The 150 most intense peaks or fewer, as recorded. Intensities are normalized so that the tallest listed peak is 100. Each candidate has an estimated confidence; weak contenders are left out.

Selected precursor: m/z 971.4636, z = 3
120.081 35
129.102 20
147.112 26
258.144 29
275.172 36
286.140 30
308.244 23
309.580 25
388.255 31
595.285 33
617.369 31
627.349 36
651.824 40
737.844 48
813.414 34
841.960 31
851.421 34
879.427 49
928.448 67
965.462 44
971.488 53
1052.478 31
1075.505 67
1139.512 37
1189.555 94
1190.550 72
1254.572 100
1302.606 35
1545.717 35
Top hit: RLLEDGEDFNLGDALDSSNSM[Oxidation]QTIQK
Assignment confidence: 99%
Modifications: oxidation on M21 | Molecular formula: C120H194N34O48S | Precursor error: +6.3 ppm | Intensity explained: 80% | Backbone bonds with an ion: 15 of 25 | Protein: Keratin, type I cytoskeletal 18 (KRT18, P05783) | Order not shown by the fragments: R1-D5, G6-E7, G12-D13, D16-S18, S20-M21, Q22-T23
Assigned peaks: 120.081 imm(F); 129.102 y1-H2O; 147.112 y1; 258.144 y2-NH3; 275.172 y2; 286.140 LGD internal; 388.255 y3; 595.285 b10^2; 617.369 y5; 627.349 b5; 651.824 b11^2; 737.844 b13^2; 813.414 b7; 851.421 y7; 928.448 b8; 965.462 y8; 1075.505 b9; 1139.512 b21-H2O^2; 1189.555 b10; 1190.550 b10+i; 1254.572 y11; 1545.717 b14

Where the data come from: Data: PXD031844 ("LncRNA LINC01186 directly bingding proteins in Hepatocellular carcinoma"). Species sampled: Homo sapiens. RNA pulldown from HepG2 lysate with biotinylated LINC01186 or EGFP RNA; SDS-PAGE, Coomassie staining, in-gel trypsin digestion, ZipTip C18 cleanup; LC-MS/MS on Orbitrap Fusion; Proteome Discoverer 2.1 search. Sample details: strain: HepG2; material: cell lysate; extract: RNA pulldown, in-gel tryptic digest. For digestion, trypsin was used. Instrument: Orbitrap Fusion (fragmentation by HCD).